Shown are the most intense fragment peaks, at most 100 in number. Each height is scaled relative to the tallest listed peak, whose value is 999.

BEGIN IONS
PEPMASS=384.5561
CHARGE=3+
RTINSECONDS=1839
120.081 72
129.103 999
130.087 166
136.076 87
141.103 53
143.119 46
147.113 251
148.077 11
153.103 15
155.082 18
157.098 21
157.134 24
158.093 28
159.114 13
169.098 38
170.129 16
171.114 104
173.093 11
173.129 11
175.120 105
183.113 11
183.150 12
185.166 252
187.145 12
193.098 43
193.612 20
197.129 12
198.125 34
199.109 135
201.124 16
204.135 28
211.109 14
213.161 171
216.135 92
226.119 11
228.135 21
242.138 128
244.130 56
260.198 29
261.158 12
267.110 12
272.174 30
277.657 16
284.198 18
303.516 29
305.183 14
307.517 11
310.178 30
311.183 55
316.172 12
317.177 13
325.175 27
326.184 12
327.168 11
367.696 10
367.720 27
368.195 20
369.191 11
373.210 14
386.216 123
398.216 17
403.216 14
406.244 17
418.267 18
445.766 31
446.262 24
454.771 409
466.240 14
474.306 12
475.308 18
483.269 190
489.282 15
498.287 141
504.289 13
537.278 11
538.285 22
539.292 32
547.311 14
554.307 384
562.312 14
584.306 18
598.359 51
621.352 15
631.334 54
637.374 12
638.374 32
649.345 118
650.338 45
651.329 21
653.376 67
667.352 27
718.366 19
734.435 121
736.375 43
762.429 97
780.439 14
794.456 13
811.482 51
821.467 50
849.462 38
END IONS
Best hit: [Carbamidomethyl]-VSPGRPPGSIK
Conf.: 0.85
Chemical formula: C50H86N16O15
Error: +0.5 ppm
Cleavages seen: 7 of 10
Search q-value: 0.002
Protein: UPF0461 protein C5orf24 (C5orf24, Q7Z6I8)
Protein positions: 136-146
Species: Homo sapiens
Order taken from the database: G4-R5, P7-S9
Fragment assignments: 129.103 a1, 454.771 y9^2, 554.307 b5, 147.113 y1, 130.087 y1-NH3, 498.287 y10^2, 216.135 a2, 244.130 b2, 311.183 internal PGR, 598.359 y6, 811.482 y8, 445.766 y9-H2O^2, 303.516 y9^3, 260.198 y2, 446.262 y9-NH3^2, 157.098 b1, 155.082 internal PG, 398.216 internal SPGR, 406.244 y8^2, 277.657 b5^2, 201.124 internal SI, 489.282 y10-H2O^2, 562.312 internal PGRPPG, 317.177 b6-H2O^2, 794.456 y8-NH3, 326.184 b6^2, 183.113 internal SI-H2O, 537.278 b5-NH3, 226.119 b2-H2O, 173.129 internal SI-CO

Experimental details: Taxon: Homo sapiens. Experimental condition: strain: HSkMC; material: skeletal muscle cells; genotype: overexpression of Flag-tagged cFeimin; treatment: adenoviral infection; bait Flag-cFeimin; time: 48 h differentiation; extract: anti-Flag (DYKDDDK) agarose pull-down; fraction: gel region 50-75 kDa. Proteolytic enzyme: trypsin. Tandem mass spectra were obtained on Orbitrap Fusion by means of HCD fragmentation.